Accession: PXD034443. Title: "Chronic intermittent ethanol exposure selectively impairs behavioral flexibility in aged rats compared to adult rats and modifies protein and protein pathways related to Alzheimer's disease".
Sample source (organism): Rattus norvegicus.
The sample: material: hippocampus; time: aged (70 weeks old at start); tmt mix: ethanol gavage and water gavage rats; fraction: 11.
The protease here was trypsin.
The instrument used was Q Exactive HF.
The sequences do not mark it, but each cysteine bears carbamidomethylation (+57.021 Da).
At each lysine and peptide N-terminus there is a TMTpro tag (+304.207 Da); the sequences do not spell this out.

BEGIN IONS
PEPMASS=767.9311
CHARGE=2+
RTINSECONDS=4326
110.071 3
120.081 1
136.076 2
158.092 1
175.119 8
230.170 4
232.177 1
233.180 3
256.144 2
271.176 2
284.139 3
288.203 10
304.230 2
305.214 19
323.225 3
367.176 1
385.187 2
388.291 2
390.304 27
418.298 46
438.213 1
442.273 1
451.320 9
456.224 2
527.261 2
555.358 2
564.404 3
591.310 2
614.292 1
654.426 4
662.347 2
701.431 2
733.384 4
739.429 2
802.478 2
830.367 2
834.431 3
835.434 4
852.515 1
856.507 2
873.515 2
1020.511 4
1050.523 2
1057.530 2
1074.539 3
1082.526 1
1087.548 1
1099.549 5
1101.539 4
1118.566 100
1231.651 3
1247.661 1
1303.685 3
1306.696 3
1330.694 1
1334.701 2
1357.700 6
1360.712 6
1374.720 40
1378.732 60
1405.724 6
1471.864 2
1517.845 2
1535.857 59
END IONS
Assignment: IPWTAASSELR 99%
Intensity explained: 29%
Bonds covered: 8 of 10
Measured neutral mass: 1533.848 Da
Residues the ladder does not order: S7-E9
Fragment matches:
m/z 158.092: y_1-NH3
m/z 175.119: y_1
m/z 271.176: y_2-NH3
m/z 288.203: y_2
m/z 305.214: tag ion
m/z 367.176: int(PWT-H2O)
m/z 385.187: int(PWT)
m/z 390.304: a_1
m/z 418.298: b_1
m/z 456.224: int(PWTA)
m/z 527.261: int(PWTAA)
m/z 591.310: y_5
m/z 614.292: int(PWTAAS)
m/z 662.347: y_6
m/z 701.431: b_3
m/z 733.384: y_7
m/z 802.478: b_4
m/z 834.431: y_8
m/z 873.515: b_5
m/z 1020.511: y_9
m/z 1099.549: y_10-H2O
m/z 1247.661: b_9